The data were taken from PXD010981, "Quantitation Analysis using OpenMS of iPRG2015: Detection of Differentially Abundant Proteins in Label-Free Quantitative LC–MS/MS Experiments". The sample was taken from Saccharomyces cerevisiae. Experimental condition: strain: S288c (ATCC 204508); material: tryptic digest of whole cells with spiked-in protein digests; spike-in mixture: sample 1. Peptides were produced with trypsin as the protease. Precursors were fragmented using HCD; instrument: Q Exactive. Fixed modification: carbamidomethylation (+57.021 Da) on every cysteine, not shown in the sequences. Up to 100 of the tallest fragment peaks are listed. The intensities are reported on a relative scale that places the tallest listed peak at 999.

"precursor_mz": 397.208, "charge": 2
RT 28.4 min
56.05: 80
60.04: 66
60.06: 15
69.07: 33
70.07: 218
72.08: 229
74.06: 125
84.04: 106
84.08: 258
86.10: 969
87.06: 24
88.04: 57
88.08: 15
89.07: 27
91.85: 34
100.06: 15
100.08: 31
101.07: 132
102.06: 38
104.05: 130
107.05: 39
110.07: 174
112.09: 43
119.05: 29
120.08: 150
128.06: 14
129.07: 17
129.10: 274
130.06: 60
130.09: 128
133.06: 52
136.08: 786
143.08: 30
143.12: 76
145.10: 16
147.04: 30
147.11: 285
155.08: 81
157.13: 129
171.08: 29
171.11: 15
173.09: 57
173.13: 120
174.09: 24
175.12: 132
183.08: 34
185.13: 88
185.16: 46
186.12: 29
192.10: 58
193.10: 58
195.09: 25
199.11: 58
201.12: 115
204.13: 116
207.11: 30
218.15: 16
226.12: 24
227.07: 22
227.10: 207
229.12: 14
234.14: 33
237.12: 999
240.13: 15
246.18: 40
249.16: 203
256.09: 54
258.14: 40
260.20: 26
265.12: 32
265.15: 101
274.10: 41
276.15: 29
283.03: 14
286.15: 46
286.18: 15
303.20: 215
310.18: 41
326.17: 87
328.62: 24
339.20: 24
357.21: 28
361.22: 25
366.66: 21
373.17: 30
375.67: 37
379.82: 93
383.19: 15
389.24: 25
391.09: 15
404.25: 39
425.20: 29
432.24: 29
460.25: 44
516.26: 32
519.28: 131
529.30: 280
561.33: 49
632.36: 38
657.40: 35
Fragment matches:
237.12 a2
136.08 imm(Y)
147.11 y1
529.30 y5
129.10 y1-H2O
84.08 imm(K-NH3)
72.08 imm(V)
70.07 imm(P)
303.20 y3
130.09 y1-NH3
74.06 a1
204.13 y2
84.04 imm(E-H2O)
265.15 y5++
326.17 int. PEV
102.06 imm(E)
265.12 b2
186.12 y2-H2O
432.24 y4
286.18 y3-NH3
383.19 int. PEVG
Top hit: TYPEVGK, probable, 95%
Mods: none; Monoisotopic mass: 792.4018 Da; Share of listed intensity explained: 46%; Cleavages seen: 5 of 6; Protein: NADPH-dependent alpha-keto amide reductase (YDL124W, Q07551); Location: 66-72